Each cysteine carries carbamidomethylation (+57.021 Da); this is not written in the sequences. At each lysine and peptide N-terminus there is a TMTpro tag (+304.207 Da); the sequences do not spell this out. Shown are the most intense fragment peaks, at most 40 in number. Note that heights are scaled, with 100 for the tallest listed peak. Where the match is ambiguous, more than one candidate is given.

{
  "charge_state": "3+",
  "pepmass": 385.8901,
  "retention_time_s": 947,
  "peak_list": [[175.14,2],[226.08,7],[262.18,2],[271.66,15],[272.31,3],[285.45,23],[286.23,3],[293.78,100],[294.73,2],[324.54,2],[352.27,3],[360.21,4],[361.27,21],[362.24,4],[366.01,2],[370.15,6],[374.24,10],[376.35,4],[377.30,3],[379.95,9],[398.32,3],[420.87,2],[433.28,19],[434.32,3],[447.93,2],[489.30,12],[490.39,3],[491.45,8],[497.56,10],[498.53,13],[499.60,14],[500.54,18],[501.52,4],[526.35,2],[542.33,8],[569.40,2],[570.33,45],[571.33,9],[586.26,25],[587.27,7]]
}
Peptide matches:
1. AGHPQVSR, 99%
Elemental formula: C43[13C]7H83N15[15N]2O14
Monoisotopic mass: 1154.6481 Da
Mass error: +0.3 ppm
Intensity explained: 65%
Backbone bonds with an ion: 7 of 7
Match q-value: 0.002
Protein match: Protein transport protein Sec31A (Sec31a, Q9Z2Q1)
Location: 818-825
Cleavage: one end was not made by the enzyme
Order taken from the database: none
Assigned peaks: 175.14 [y1]; 262.18 [y2]; 293.78 [y5++]; 361.27 [y3]; 376.35 [b1]; 379.95 [prec-H2O+++]; 398.32 [b5++]; 433.28 [b2]; 434.32 [b2 M+1]; 489.30 [y4]; 490.39 [y4 M+1]; 491.45 [b7++]; 542.33 [a3]; 570.33 [b3]; 571.33 [b3 M+1]; 586.26 [y5]; 587.27 [y5 M+1]

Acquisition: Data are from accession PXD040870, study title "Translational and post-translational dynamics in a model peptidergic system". The sample is from Rattus norvegicus. Sample details: strain: Sprague Dawley; material: supraoptic nucleus (neuronal cell bodies); group: treatments mixed within TMT plex: control and 48 h water deprivation; fraction: 13. Digestion was done with trypsin. Fragmentation by CID; spectra measured on Orbitrap Fusion Lumos. MS2 resolution: low (0.5 m/z tolerance).